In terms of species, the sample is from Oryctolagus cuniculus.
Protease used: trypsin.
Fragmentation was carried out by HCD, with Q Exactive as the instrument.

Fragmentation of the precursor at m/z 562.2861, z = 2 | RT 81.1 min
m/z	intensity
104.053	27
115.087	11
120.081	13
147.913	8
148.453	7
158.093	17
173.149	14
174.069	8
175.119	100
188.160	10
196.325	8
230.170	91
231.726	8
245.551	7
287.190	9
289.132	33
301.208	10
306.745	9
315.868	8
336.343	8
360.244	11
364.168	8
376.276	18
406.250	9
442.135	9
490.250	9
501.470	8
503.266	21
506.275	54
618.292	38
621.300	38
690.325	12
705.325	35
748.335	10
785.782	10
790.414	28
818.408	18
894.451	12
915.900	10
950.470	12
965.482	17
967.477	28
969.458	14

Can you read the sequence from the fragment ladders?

The neutral mass of the precursor (m/z 562.2861, 2+) is 1122.558 Da.

In the y series, reading runs from the C-terminus and begins at water plus a proton (19.018):
y1 175.119: +156.101 = R
y? 506.275: +331.156 = a gap that this step does not resolve
y? 621.300: +115.025 = D
Last y -> MH+ (whole peptide): 502.26 = a gap (could be S + W, after taking off the terminal +229.16, in either order)

b ions in order from the N-terminus, measured from a proton (1.007):
b1 287.190: +286.183 = G with the terminal +229.16
b3 503.266: +216.076 = a gap (could be D + T, or E + S, in either order)
b4 618.292: +115.026 = D
b5 705.325: +87.033 = S
b6 818.408: +113.083 = L/I
Gap from the last b ion to MH+ - H2O: 287.15 = a gap (could be M + R, or T + W, in either order)

Between the cleavages of b 818.408 and y 175.119, by the precursor mass: 131.05 = M

These steps get as far as [TMT6plex]-G<216.076>DSLMR, leaving the gaps open. Any L could be I.

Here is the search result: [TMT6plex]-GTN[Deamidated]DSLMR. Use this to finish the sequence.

216.076 = TN[Deamidated] (calculated 216.075)
Total: 1122.554 Da calculated, 1122.558 Da from the precursor.

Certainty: confident, 99%
Ions assigned:
  175.119 y1 +R
  506.275 y4 +SLM
  621.300 y5 +D
  287.190 b1 +[TMT6plex]-G
  503.266 b3 +TN[Deamidated]
  618.292 b4 +D
  705.325 b5 +S
  818.408 b6 +L
  158.093 y1-NH3
  289.132 y2-NH3
  360.244 a2
  790.414 a6
  104.053 imm. M
  230.170 tag ion